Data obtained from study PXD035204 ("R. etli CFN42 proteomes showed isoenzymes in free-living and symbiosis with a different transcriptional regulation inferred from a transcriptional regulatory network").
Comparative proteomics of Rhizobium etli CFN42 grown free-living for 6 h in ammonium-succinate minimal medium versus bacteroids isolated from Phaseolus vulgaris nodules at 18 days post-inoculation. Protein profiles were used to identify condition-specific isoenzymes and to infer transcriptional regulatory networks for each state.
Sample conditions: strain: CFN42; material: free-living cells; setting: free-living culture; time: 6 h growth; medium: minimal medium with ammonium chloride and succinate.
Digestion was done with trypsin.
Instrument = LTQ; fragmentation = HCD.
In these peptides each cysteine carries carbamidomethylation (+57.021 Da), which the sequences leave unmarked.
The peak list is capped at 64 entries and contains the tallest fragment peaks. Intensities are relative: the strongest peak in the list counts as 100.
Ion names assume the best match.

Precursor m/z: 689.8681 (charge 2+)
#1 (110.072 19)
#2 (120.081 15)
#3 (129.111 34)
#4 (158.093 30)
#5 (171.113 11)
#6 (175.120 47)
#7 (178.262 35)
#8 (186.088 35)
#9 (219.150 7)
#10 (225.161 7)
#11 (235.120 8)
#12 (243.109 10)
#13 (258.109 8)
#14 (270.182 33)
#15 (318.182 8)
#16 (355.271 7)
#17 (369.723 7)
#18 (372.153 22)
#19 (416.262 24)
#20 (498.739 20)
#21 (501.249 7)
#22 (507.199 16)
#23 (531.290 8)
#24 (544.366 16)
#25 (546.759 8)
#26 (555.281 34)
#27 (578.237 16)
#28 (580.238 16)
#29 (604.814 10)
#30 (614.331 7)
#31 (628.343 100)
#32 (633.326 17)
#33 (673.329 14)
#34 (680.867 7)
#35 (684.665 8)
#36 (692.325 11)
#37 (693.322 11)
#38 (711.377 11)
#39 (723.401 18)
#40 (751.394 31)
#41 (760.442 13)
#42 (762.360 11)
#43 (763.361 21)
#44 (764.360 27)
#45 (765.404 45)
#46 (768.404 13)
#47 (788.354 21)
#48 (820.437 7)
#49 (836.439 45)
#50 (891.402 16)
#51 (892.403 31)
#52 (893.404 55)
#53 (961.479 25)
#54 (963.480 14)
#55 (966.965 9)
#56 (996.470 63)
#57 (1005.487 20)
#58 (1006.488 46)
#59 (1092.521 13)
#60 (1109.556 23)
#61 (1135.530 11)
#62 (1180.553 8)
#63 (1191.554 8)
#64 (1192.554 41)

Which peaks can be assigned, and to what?
628.343 y6
996.470 y9
175.120 y1
836.439 y8
765.404 y7
555.281 y10++
270.182 b3
751.394 b7
158.093 y1-NH3
416.262 y4
1109.556 y10
498.739 y9++
110.072 immonium H
723.401 a7
633.326 y12++
963.480 b9
1092.521 y10-NH3
171.113 b2
604.814 y11++
531.290 y5
235.120 int. HP
680.867 precursor-H2O++
614.331 b6

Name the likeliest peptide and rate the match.
1) LGVLCAHPDLAGR (almost certain, 99%)
Likely co-fragmented peptide: NAGEIEALAGCDR (2+), giving b2 186.088, b3 243.109, b4 372.153, y4 507.199, y5 578.237, y7 762.360, y8 891.402